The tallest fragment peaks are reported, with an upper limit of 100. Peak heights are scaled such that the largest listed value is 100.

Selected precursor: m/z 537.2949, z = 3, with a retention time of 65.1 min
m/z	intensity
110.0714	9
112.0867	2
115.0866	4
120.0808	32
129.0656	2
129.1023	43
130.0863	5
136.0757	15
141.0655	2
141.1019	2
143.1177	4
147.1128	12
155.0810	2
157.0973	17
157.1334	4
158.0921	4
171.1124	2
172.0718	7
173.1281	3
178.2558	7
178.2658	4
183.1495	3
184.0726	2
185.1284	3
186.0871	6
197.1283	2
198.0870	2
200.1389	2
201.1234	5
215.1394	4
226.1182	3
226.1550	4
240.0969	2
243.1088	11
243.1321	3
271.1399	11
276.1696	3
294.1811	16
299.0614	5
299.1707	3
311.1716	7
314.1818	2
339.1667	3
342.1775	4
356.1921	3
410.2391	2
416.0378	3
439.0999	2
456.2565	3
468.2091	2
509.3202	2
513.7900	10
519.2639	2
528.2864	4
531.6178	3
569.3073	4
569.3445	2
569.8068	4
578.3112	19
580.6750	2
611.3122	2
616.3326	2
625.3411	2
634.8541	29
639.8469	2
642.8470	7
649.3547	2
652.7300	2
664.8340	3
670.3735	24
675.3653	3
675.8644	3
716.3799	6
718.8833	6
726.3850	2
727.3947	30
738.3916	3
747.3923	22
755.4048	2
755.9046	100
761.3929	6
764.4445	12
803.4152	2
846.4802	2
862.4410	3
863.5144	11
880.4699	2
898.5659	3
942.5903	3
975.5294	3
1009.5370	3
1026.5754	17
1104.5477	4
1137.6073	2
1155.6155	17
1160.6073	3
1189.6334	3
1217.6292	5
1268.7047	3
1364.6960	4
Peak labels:
755.9046 → y13^2
129.1023 → a2
120.0808 → immonium F
727.3947 → y12^2
634.8541 → y10^2
670.3735 → y11^2
747.3923 → y13-17^2
578.3112 → y9^2
157.0973 → b2
1026.5754 → y8
1155.6155 → y9
294.1811 → y2
136.0757 → immonium Y
147.1128 → y1
764.4445 → y6
271.1399 → b3
243.1088 → int GNA
863.5144 → y7
513.7900 → y8^2
172.0718 → int GN
718.8833 → y12-17^2
186.0871 → int NA
130.0863 → y1-17
157.1334 → int AL-28
158.0921 → int NA-28
569.8068 → y9-18^2+i
342.1775 → b4
215.1394 → int LE-28
569.3073 → y9-18^2
1268.7047 → y10
299.1707 → int NAL
185.1284 → int AL
243.1321 → int LE
531.6178 → p-17^3
356.1921 → int GNAL
276.1696 → y2-18
314.1818 → a4
1137.6073 → y9-18
112.0867 → immonium R-17
846.4802 → y7-17
Best candidate: VGNALEYVSRNIFK - 0.99
Modified residues: none | Elemental formula: C73H116N20O21 | Mass error: +0.3 ppm | Matched intensity: 73% | Bond coverage: 10 of 13 | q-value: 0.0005

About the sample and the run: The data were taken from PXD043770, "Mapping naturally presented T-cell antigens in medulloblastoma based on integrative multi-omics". Sample species: Homo sapiens. Conditions of this sample: material: brain tumor tissue; clinical group: medulloblastoma; extract: HLA class II immunoprecipitation (Tü39 and L243). No protease digestion was performed before the peptides were measured. Mass spectrometer Orbitrap Fusion Lumos, fragmentation HCD.